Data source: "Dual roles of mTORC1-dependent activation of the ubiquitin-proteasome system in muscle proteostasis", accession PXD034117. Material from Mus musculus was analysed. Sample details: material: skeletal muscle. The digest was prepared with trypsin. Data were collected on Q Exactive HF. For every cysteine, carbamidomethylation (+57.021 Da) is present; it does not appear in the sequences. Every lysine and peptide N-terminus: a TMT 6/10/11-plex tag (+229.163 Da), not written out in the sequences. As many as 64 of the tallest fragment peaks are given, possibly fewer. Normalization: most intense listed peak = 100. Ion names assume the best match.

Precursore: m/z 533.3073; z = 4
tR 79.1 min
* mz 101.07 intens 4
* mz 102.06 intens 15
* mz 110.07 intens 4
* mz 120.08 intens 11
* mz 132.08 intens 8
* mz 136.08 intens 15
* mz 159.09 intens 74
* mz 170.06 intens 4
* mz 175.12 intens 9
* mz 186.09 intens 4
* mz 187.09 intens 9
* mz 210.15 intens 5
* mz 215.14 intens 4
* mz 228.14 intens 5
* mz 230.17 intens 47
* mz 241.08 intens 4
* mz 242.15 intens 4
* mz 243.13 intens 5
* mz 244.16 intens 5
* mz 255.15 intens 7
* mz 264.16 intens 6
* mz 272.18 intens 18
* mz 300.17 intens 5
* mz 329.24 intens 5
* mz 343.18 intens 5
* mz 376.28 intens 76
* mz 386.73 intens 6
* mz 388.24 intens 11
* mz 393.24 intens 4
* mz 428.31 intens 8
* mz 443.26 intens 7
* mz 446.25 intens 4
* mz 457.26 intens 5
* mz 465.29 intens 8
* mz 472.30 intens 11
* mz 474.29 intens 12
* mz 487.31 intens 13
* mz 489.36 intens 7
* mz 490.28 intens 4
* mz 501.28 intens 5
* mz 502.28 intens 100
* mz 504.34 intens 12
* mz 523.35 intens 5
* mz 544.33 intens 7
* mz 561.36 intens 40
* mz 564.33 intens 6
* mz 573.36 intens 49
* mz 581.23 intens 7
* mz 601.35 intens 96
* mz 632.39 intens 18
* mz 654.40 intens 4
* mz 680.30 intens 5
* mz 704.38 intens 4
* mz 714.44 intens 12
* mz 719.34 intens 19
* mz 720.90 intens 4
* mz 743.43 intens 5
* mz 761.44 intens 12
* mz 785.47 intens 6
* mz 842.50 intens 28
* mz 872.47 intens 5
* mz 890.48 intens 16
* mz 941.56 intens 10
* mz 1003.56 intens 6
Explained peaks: 376.28 (y1); 504.34 (y2); 561.36 (y3); 632.39 (y4); 761.44 (y5); 890.48 (y6); 1003.56 (y7); 388.24 (b2); 502.28 (b3); 601.35 (b4); 714.44 (b5); 785.47 (b6); 842.50 (b7); 941.56 (b8); 487.31 (y2-NH3); 244.16 (y2-NH3 2+); 544.33 (y3-NH3); 743.43 (y5-H2O); 872.47 (y6-H2O); 474.29 (a3); 573.36 (a4); 186.09 (internal GQ); 215.14 (internal LE-CO); 228.14 (internal AGV); 242.15 (internal IAG); 243.13 (internal LE); 272.18 (internal WL-CO); 300.17 (internal WL); 343.18 (internal GVW); 101.07 (immonium Q); 102.06 (immonium E); 159.09 (immonium W); 230.17 (cleaved tag)
Suggested sequence: GTNVIAGVWLEEAGQK (99%)
Matched intensity: 78%; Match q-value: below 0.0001; Protein match: Plectin (Plec, Q9QXS1); Species: Mus musculus; Observed mass: 2129.200 Da; Order not shown by the fragments: G1-T2